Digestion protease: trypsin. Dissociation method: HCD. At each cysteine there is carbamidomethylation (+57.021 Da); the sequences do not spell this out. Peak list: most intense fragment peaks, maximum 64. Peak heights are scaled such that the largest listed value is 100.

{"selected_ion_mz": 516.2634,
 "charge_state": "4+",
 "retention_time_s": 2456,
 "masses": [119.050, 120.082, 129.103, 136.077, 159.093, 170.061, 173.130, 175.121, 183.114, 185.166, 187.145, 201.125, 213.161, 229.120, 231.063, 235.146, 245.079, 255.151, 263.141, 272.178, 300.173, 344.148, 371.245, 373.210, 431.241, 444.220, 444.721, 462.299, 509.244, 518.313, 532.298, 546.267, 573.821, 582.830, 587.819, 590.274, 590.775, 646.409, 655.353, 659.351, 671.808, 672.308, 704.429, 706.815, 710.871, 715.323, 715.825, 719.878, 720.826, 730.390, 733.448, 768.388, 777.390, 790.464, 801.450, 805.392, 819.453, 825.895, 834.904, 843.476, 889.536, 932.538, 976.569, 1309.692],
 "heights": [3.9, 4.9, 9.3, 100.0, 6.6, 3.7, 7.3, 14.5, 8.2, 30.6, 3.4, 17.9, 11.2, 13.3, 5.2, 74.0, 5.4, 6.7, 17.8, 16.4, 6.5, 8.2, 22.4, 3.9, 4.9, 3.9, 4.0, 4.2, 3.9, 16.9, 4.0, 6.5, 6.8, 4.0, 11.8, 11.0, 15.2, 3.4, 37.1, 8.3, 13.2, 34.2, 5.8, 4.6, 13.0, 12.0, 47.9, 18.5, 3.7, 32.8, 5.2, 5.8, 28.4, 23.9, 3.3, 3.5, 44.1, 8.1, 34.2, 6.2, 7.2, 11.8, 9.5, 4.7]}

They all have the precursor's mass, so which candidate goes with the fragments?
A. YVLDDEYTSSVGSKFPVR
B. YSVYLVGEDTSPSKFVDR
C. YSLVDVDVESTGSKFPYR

(A)

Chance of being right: 0.99
Peak labels: 175.12 (y1 +R), 371.25 (y3 +PV), 518.31 (y4 +F), 646.41 (y5 +K), 733.45 (y6 +S), 790.46 (y7 +G), 889.54 (y8 +V), 976.57 (y9 +S), 532.30 (y10²⁺ +S), 582.83 (y11²⁺ +T), 263.14 (b2 +YV), 573.82 (y11-H2O²⁺), 1309.69 (y12-H2O), 655.35 (y12-H2O²⁺), 719.88 (y13-H2O²⁺), 777.39 (y14-H2O²⁺), 834.90 (y15-H2O²⁺), 235.15 (a2), 185.17 (internal-VL-CO), 201.13 (internal-LD-CO), 213.16 (internal-VL), 229.12 (internal-LD), 231.06 (internal-DD), 245.08 (internal-DE), 344.15 (internal-LDD), 120.08 (immonium F), 136.08 (immonium Y)